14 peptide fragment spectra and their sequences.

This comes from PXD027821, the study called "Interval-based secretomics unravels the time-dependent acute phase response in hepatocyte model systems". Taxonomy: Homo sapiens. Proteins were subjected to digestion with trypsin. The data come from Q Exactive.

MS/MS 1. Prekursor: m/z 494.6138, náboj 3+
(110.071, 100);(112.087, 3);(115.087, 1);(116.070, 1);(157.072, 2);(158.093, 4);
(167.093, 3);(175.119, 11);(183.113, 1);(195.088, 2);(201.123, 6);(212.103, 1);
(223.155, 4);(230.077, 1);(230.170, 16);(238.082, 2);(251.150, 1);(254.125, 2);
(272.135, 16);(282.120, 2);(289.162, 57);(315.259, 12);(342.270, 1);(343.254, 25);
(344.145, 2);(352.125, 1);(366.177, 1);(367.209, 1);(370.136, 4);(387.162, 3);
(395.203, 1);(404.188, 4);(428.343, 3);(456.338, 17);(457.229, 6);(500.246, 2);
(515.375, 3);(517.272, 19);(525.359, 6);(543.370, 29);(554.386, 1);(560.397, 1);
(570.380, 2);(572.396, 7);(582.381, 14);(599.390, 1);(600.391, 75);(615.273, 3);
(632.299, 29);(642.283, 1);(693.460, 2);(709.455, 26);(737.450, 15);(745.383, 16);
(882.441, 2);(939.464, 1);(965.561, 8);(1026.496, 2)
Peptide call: [TMT6plex]-IISGHIDLDNR, probability 0.99
Mods: a TMT 6/10/11-plex tag on the N-terminus
Bonds covered: 10 of 10
Protein's organism: Homo sapiens
Observed mass: 1480.820 Da
Residues whose order the peaks leave open: none
Peak annotations:
110.071	Imm-H
112.087	Imm-R-NH3
158.093	y1-NH3
167.093	int. GH-CO
175.119	y1
183.113	int. IS-H2O
195.088	int. GH
201.123	int. IS
223.155	int. HI-CO
230.077	int. DN
230.170	intact tag
251.150	int. HI
272.135	y2-NH3
282.120	int. SGH
289.162	y2
315.259	a1
343.254	b1
344.145	int. DLD
366.177	int. HID
387.162	y3-NH3
395.203	int. ISGH
404.188	y3
428.343	a2
456.338	b2
457.229	int. IDLD
500.246	y4-NH3
515.375	a3
517.272	y4
525.359	b3-H2O
543.370	b3
572.396	a4
582.381	b4-H2O
600.391	b4
615.273	y5-NH3
632.299	y5
709.455	a5
737.450	b5
745.383	y6
882.441	y7
939.464	y8
965.561	b7
1026.496	y9

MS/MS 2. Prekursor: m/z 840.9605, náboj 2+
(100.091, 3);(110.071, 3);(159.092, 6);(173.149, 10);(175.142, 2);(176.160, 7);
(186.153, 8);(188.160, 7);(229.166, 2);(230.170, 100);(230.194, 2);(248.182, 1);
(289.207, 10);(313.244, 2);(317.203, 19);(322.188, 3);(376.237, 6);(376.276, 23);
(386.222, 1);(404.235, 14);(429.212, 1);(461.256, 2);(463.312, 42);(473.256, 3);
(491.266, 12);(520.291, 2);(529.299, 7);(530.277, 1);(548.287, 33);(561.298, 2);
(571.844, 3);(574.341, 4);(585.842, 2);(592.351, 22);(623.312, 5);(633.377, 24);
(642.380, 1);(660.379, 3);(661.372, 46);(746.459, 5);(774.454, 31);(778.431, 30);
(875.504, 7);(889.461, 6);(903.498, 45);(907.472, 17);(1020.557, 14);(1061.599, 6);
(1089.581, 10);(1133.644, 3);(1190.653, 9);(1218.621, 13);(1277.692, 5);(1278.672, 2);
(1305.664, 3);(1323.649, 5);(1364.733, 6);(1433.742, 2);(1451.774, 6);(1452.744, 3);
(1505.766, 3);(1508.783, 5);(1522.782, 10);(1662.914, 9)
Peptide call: [TMT6plex]-SSSGLLEWESK[TMT6plex], probability 0.99
Mods: a TMT 6/10/11-plex tag on the N-terminus and a TMT 6/10/11-plex tag on K11
Bonds covered: 10 of 10
Protein's organism: Homo sapiens
Observed mass: 1679.906 Da
Residues whose order the peaks leave open: none
Peak annotations:
159.092	Imm-W
230.170	intact tag
289.207	a1
317.203	b1
376.237	a2
376.276	y1
386.222	b2-H2O
404.235	b2
429.212	int. LEW
463.312	y2
473.256	b3-H2O
491.266	b3
520.291	a4
530.277	b4-H2O
548.287	b4
574.341	y3-H2O
592.351	y3
633.377	a5
661.372	b5
746.459	a6
774.454	b6
778.431	y4
875.504	a7
889.461	y5-H2O
903.498	b7
907.472	y5
1020.557	y6
1089.581	b8
1133.644	y7
1190.653	y8
1218.621	b9
1277.692	y9
1305.664	b10
1364.733	y10

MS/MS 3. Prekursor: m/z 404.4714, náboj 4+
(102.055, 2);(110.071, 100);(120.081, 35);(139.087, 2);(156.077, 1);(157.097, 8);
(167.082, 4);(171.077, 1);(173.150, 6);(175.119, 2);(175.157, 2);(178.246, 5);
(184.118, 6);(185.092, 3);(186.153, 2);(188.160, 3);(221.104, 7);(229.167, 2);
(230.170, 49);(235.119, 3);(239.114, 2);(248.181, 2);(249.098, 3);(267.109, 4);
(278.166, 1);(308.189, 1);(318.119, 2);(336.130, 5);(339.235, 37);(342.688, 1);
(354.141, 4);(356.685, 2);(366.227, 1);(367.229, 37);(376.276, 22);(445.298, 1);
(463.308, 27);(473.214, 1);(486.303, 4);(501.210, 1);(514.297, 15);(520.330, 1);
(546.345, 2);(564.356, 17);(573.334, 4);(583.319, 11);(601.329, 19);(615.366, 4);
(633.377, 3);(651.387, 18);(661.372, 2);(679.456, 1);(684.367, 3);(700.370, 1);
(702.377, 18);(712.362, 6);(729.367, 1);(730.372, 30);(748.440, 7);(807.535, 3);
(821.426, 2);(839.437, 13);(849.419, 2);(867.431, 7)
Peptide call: [TMT6plex]-HFSEHPSTSK[TMT6plex], probability 0.99
Mods: a TMT 6/10/11-plex tag on the N-terminus and a TMT 6/10/11-plex tag on K10
Bonds covered: 9 of 9
Protein's organism: Homo sapiens
Observed mass: 1613.856 Da
Residues whose order the peaks leave open: none
Peak annotations:
102.055	Imm-E
110.071	Imm-H
120.081	Imm-F
157.097	int. PS-CO
167.082	int. PS-H2O
184.118	b1++
185.092	int. PS
230.170	intact tag
235.119	int. HP
239.114	int. EH-CO
249.098	int. EH-H2O
267.109	int. EH
336.130	int. SEH-H2O
339.235	a1
354.141	int. SEH
356.685	b4-H2O++
367.229	b1
376.276	y1
445.298	y2-H2O
463.308	y2
486.303	a2
501.210	int. FSEH
514.297	b2
546.345	y3-H2O
564.356	y3
573.334	a3
583.319	b3-H2O
601.329	b3
633.377	y4-H2O
651.387	y4
702.377	a4
712.362	b4-H2O
730.372	b4
748.440	y5
839.437	a5
849.419	b5-H2O
867.431	b5

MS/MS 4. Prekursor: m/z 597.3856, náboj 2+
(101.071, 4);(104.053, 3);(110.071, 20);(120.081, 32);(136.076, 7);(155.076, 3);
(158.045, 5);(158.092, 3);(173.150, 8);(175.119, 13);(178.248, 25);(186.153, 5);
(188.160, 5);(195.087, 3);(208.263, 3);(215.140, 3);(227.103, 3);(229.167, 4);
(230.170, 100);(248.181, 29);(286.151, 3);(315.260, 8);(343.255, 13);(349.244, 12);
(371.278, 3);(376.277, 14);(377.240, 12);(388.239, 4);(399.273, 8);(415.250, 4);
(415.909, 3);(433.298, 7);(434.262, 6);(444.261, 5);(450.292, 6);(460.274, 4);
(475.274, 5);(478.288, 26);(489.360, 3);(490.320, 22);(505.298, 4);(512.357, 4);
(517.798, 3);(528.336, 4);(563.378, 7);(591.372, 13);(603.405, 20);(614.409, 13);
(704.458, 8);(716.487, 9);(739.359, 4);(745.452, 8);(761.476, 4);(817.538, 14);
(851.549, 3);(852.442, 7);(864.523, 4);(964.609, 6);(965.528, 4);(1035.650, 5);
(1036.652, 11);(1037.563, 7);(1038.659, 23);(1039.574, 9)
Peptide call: [TMT6plex]-FTILGGK[TMT6plex], probability 0.99
Mods: a TMT 6/10/11-plex tag on the N-terminus and a TMT 6/10/11-plex tag on K7
Bonds covered: 6 of 6
Protein's organism: Homo sapiens
Observed mass: 1192.757 Da
Residues whose order the peaks leave open: none
Peak annotations:
120.081	Imm-F
230.170	intact tag
349.244	a1
376.277	y1
377.240	b1
433.298	y2
450.292	a2
460.274	b2-H2O
478.288	b2
490.320	y3
563.378	a3
591.372	b3
603.405	y4
704.458	b4
716.487	y5
761.476	b5
817.538	y6

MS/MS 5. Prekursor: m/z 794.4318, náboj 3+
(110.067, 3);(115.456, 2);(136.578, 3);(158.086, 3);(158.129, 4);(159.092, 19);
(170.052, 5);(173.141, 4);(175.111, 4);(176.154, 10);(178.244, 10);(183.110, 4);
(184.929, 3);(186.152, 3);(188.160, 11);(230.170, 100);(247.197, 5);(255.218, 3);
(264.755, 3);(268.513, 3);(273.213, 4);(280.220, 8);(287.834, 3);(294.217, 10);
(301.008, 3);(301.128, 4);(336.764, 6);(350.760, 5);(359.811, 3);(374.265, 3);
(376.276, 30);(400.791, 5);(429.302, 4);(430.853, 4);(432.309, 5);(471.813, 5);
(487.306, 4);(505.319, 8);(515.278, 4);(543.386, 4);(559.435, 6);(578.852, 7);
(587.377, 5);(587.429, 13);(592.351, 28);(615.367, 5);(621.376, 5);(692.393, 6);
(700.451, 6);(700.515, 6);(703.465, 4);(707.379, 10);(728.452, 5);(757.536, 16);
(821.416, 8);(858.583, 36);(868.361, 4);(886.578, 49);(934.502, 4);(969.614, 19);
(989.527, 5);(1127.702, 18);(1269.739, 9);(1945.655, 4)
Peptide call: [TMT6plex]-K[TMT6plex]LGEM[Oxidation]WNNLNDSEK[TMT6plex], probability 0.99
Mods: a TMT 6/10/11-plex tag on the N-terminus, a TMT 6/10/11-plex tag on K1, oxidation on M5 and a TMT 6/10/11-plex tag on K14
Bonds covered: 10 of 13
Protein's organism: Homo sapiens
Observed mass: 2380.274 Da
Residues whose order the peaks leave open: M5-N8
Peak annotations:
159.092	Imm-W
230.170	intact tag
294.217	b1++
350.760	b2++
376.276	y1
487.306	y2-H2O
505.319	y2
559.435	a1
587.429	b1
592.351	y3
700.515	b2
707.379	y4
757.536	b3
821.416	y5
858.583	a4
886.578	b4
934.502	y6
969.614	b5-CH4SO
1269.739	b7-CH4SO

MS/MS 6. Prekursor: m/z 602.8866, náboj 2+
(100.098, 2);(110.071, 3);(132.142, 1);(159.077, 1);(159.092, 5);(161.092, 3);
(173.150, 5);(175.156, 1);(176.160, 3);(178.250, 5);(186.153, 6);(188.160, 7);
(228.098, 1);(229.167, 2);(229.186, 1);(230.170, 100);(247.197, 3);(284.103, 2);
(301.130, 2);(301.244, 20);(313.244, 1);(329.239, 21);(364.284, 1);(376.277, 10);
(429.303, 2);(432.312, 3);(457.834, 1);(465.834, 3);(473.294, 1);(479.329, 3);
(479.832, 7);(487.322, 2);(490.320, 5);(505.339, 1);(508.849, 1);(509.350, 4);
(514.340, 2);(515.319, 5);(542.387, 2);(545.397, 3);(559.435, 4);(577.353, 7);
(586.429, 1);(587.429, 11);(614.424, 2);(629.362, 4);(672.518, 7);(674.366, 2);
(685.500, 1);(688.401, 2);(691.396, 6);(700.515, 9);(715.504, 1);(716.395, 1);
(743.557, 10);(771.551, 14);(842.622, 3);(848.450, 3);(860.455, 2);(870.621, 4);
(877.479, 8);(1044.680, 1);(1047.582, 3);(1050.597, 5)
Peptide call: [TMT6plex]-K[TMT6plex]LAVSSAA, probability 0.95
Mods: a TMT 6/10/11-plex tag on the N-terminus and a TMT 6/10/11-plex tag on K1
Bonds covered: 6 of 7
Protein's organism: Homo sapiens
Observed mass: 1203.759 Da
Residues whose order the peaks leave open: none
Peak annotations:
161.092	y2
230.170	intact tag
479.329	b5++
559.435	a1
587.429	b1
672.518	a2
700.515	b2
743.557	a3
771.551	b3
842.622	a4
870.621	b4
1044.680	b6

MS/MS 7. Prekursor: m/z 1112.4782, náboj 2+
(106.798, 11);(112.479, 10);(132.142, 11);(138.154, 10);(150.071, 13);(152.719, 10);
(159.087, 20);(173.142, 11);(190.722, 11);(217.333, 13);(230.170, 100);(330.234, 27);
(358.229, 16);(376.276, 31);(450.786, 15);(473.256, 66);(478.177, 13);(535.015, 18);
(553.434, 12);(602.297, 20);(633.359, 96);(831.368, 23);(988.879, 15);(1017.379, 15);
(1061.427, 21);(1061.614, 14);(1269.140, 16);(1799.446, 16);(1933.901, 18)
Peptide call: [TMT6plex]-QDENDDDDDWNPC[Carbamidomethyl]K[TMT6plex], probability 0.99
Mods: a TMT 6/10/11-plex tag on the N-terminus, carbamidomethylation on C13 and a TMT 6/10/11-plex tag on K14
Bonds covered: 7 of 13
Protein's organism: Homo sapiens
Observed mass: 2222.942 Da
Residues whose order the peaks leave open: N4-D5, D8-N11, P12-C13
Peak annotations:
230.170	intact tag
330.234	a1
358.229	b1
376.276	y1
473.256	b2
602.297	b3
633.359	y3
831.368	b5
1061.427	b7

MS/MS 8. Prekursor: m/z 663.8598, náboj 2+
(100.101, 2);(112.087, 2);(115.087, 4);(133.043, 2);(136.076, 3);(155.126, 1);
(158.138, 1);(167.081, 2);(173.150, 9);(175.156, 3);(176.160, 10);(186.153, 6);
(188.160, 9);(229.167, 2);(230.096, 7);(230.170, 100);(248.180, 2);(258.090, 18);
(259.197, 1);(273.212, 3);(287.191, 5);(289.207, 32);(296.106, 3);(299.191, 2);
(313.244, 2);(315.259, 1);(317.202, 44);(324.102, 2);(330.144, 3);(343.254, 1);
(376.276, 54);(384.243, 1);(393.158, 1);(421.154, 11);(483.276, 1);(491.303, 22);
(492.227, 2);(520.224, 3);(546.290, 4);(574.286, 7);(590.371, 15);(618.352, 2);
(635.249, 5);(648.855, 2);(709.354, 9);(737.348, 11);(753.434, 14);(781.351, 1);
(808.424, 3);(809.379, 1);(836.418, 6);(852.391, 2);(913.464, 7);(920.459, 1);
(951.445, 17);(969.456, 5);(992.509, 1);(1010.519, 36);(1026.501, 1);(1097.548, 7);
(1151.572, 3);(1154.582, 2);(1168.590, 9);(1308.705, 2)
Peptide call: [TMT6plex]-SPC[Carbamidomethyl]YVDK[TMT6plex], probability 0.99
Mods: a TMT 6/10/11-plex tag on the N-terminus, carbamidomethylation on C3 and a TMT 6/10/11-plex tag on K7
Bonds covered: 6 of 6
Protein's organism: Homo sapiens
Observed mass: 1325.705 Da
Residues whose order the peaks leave open: none
Peak annotations:
133.043	Imm-C(cam)
136.076	Imm-Y
230.096	int. PC[Carbamidomethyl]-CO
230.170	intact tag
258.090	int. PC[Carbamidomethyl]
289.207	a1
296.106	int. C[Carbamidomethyl]Y-CO
317.202	b1
324.102	int. C[Carbamidomethyl]Y
376.276	y1
421.154	int. PC[Carbamidomethyl]Y
491.303	y2
520.224	int. PC[Carbamidomethyl]YV
546.290	a3
574.286	b3
590.371	y3
635.249	int. PC[Carbamidomethyl]YVD
709.354	a4
737.348	b4
753.434	y4
808.424	a5
836.418	b5
913.464	y5
951.445	b6
992.509	y6-H2O
1010.519	y6

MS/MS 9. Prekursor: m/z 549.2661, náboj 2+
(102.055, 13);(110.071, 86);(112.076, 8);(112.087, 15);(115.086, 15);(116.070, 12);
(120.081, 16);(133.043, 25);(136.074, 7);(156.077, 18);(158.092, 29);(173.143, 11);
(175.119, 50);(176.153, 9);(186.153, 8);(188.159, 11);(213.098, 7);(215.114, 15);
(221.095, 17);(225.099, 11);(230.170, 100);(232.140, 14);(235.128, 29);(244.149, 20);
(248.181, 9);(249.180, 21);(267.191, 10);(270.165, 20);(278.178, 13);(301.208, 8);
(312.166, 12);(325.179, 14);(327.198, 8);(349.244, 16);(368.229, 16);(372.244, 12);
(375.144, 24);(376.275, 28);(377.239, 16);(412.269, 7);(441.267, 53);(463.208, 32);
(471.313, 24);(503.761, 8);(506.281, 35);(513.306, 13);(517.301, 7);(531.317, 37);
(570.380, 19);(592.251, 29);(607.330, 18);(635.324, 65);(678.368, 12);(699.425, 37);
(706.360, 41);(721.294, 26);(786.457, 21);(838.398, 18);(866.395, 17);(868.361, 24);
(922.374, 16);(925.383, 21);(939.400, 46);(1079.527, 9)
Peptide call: [TMT6plex]-FEEAC[Carbamidomethyl]GR, probability 0.99
Mods: a TMT 6/10/11-plex tag on the N-terminus and carbamidomethylation on C5
Bonds covered: 6 of 6
Protein's organism: Homo sapiens
Observed mass: 1096.518 Da
Residues whose order the peaks leave open: none
Peak annotations:
102.055	Imm-E
112.087	Imm-R-NH3
120.081	Imm-F
133.043	Imm-C(cam)
158.092	y1-NH3
175.119	y1
215.114	y2-NH3
230.170	intact tag
232.140	y2
349.244	a1
375.144	y3-NH3
377.239	b1
463.208	y4
506.281	b2
592.251	y5
607.330	a3
635.324	b3
678.368	a4
706.360	b4
721.294	y6
838.398	a5
866.395	b5

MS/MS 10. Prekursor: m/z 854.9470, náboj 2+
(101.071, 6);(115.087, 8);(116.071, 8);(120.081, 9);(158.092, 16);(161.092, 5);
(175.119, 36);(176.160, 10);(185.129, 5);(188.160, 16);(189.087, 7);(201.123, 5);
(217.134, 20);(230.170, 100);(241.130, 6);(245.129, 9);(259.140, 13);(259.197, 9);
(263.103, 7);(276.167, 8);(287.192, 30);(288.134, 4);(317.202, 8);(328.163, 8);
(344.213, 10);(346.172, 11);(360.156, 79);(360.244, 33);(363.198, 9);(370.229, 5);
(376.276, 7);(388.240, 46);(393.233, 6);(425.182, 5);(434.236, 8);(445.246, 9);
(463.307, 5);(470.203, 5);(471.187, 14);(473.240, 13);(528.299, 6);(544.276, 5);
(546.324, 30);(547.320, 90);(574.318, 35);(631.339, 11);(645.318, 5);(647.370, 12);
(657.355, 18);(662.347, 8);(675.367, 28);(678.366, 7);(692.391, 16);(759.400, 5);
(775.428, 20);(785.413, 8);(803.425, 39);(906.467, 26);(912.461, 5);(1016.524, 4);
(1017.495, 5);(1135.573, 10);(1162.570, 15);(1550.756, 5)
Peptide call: [TMT6plex]-GTWTQPFDLASTR, probability 0.99
Mods: a TMT 6/10/11-plex tag on the N-terminus
Bonds covered: 11 of 12
Protein's organism: Homo sapiens
Observed mass: 1707.879 Da
Residues whose order the peaks leave open: P6-F7
Peak annotations:
101.071	Imm-Q
120.081	Imm-F
158.092	y1-NH3
161.092	int. ST-CO
175.119	y1
185.129	int. LA
189.087	int. ST
217.134	int. PF-CO
230.170	intact tag
245.129	int. PF
259.140	y2-NH3
259.197	a1
263.103	int. FD
276.167	y2
287.192	b1
288.134	int. TW
346.172	y3-NH3
360.156	int. PFD
360.244	a2
363.198	y3
370.229	b2-H2O
388.240	b2
434.236	y4
473.240	int. PFDL
544.276	int. PFDLA
546.324	a3
547.320	y5
574.318	b3
645.318	y6-NH3
647.370	a4
657.355	b4-H2O
662.347	y6
675.367	b4
775.428	a5
785.413	b5-H2O
803.425	b5
906.467	y8
1016.524	y9-H2O
1017.495	y9-NH3
1135.573	y10
1162.570	b8

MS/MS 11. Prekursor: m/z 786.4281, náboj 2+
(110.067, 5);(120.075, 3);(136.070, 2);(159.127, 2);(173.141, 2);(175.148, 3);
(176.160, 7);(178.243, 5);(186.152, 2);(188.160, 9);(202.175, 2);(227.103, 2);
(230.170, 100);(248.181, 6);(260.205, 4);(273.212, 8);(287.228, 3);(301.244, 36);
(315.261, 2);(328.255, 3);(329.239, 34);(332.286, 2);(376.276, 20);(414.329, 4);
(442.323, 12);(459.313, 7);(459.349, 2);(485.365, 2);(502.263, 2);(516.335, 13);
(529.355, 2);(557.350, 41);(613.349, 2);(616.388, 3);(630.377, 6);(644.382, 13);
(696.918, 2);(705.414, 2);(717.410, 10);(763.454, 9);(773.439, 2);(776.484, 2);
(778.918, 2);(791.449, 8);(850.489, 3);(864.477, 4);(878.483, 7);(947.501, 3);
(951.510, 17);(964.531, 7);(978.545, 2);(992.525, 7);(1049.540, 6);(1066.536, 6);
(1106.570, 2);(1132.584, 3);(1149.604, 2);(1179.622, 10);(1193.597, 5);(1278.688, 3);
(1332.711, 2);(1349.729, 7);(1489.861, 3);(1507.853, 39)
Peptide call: [TMT6plex]-VLDSFSNGM[Oxidation]K[TMT6plex], probability 0.99
Mods: a TMT 6/10/11-plex tag on the N-terminus, oxidation on M9 and a TMT 6/10/11-plex tag on K10
Bonds covered: 9 of 9
Protein's organism: Bos taurus
Observed mass: 1570.842 Da
Residues whose order the peaks leave open: none
Peak annotations:
230.170	intact tag
301.244	a1
329.239	b1
376.276	y1
414.329	a2
442.323	b2
459.313	y2-CH4SO
516.335	y3-CH4SO
529.355	a3
557.350	b3
616.388	a4
630.377	y4-CH4SO
644.382	b4
717.410	y5-CH4SO
763.454	a5
773.439	b5-H2O
791.449	b5
850.489	a6
864.477	y6-CH4SO
878.483	b6
951.510	y7-CH4SO
964.531	a7
992.525	b7
1049.540	b8
1066.536	y8-CH4SO
1132.584	b9-CH4SO
1179.622	y9-CH4SO

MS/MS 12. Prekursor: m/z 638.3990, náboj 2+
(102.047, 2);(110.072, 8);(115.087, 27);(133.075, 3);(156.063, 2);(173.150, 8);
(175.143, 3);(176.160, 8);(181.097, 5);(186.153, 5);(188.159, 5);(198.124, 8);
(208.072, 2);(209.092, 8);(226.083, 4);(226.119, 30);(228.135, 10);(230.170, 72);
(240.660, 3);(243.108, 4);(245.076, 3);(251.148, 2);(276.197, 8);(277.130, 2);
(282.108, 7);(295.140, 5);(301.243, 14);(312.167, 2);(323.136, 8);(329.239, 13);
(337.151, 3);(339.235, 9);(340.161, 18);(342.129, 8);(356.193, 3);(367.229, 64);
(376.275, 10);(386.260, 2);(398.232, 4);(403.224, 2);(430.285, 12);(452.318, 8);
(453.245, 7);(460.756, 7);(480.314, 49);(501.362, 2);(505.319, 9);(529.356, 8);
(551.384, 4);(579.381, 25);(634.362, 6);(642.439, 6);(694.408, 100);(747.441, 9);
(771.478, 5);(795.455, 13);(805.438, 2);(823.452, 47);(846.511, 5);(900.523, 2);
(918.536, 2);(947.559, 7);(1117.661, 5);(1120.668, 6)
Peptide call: [TMT6plex]-VTVLEEK[TMT6plex], probability 0.90
Mods: a TMT 6/10/11-plex tag on the N-terminus and a TMT 6/10/11-plex tag on K7
Bonds covered: 6 of 6
Protein's organism: Homo sapiens
Observed mass: 1274.783 Da
Residues whose order the peaks leave open: none
Peak annotations:
230.170	intact tag
301.243	a1
329.239	b1
376.275	y1
430.285	b2
501.362	a3
505.319	y2
529.356	b3
634.362	y3
642.439	b4
747.441	y4
771.478	b5
846.511	y5
900.523	b6
947.559	y6

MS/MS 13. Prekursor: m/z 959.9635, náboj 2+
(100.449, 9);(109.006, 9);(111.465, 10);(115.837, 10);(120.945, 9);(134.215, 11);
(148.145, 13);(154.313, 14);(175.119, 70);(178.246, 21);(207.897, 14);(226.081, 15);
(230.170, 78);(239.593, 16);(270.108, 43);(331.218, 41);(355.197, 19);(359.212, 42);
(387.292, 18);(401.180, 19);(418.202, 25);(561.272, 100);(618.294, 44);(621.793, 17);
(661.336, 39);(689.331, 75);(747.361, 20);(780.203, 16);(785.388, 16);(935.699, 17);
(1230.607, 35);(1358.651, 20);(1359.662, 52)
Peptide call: [TMT6plex]-ESDGAPGDLTSLENER, probability 0.90
Mods: a TMT 6/10/11-plex tag on the N-terminus
Bonds covered: 7 of 15
Protein's organism: Homo sapiens
Observed mass: 1917.912 Da
Residues whose order the peaks leave open: S2-D3, P6-T10, S11-E13, N14-E15
Peak annotations:
175.119	y1
230.170	intact tag
270.108	int. PGD
331.218	a1
359.212	b1
401.180	y3-NH3
418.202	y3
561.272	b3
618.294	b4
661.336	a5
689.331	b5
747.361	y6
1230.607	y11
1358.651	y13

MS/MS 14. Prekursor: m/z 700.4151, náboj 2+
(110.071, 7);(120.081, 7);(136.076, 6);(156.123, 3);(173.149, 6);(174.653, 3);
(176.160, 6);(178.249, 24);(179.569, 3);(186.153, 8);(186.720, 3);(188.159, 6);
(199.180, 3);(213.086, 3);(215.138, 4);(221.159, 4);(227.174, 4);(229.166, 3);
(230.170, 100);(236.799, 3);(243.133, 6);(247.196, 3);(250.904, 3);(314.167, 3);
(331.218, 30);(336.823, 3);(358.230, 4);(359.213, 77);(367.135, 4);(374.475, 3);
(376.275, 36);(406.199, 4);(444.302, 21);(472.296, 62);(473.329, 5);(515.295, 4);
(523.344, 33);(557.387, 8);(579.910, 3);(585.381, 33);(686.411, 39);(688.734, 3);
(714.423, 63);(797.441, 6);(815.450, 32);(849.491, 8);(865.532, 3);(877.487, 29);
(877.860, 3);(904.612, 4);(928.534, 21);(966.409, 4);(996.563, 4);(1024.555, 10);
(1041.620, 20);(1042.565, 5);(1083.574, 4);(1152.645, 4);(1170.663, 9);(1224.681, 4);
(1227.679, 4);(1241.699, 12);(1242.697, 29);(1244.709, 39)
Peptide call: [TMT6plex]-ELIEYFK[TMT6plex], probability 0.99
Mods: a TMT 6/10/11-plex tag on the N-terminus and a TMT 6/10/11-plex tag on K7
Bonds covered: 6 of 6
Protein's organism: Homo sapiens
Observed mass: 1398.816 Da
Residues whose order the peaks leave open: none
Peak annotations:
120.081	Imm-F
136.076	Imm-Y
199.180	int. LI-CO
215.138	int. IE-CO
227.174	int. LI
230.170	intact tag
243.133	int. IE
331.218	a1
359.213	b1
376.275	y1
406.199	int. IEY
444.302	a2
472.296	b2
523.344	y2
557.387	a3
585.381	b3
686.411	y3
714.423	b4
797.441	y4-H2O
815.450	y4
849.491	a5
877.487	b5
928.534	y5
996.563	a6
1024.555	b6
1041.620	y6